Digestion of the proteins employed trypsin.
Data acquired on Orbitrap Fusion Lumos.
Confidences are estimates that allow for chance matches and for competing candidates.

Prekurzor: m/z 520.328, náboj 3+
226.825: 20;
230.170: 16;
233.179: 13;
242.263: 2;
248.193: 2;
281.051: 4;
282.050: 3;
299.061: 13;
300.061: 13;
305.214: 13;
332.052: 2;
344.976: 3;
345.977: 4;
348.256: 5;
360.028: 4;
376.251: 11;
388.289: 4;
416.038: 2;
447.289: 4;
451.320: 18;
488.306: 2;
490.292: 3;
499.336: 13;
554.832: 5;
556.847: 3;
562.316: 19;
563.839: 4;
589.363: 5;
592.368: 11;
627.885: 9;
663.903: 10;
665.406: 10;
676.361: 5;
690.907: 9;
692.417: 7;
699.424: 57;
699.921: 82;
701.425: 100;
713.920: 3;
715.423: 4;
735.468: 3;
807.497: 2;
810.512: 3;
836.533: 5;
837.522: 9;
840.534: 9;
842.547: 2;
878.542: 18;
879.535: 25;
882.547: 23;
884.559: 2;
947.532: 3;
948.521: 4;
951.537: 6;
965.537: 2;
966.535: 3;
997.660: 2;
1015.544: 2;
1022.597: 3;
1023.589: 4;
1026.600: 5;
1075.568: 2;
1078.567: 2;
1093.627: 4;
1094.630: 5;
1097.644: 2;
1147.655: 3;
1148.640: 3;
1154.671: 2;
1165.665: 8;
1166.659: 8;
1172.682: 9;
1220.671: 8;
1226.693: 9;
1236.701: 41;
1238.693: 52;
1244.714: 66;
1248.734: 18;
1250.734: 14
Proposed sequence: [TMTpro]-AAS[Formyl]GGK[TMTpro]K[TMTpro]
ID confidence: 40%
Neutral mass: 1557.962 Da
What each peak is: y1 at 451.320, y4 at 997.660, y4^2+ at 499.336, y5^2+ at 556.847, y6^2+ at 592.368, b1 at 376.251, b2 at 447.289, b3 at 562.316, b5 at 676.361, b6^2+ at 554.832, a1 at 348.256, tag ion at 305.214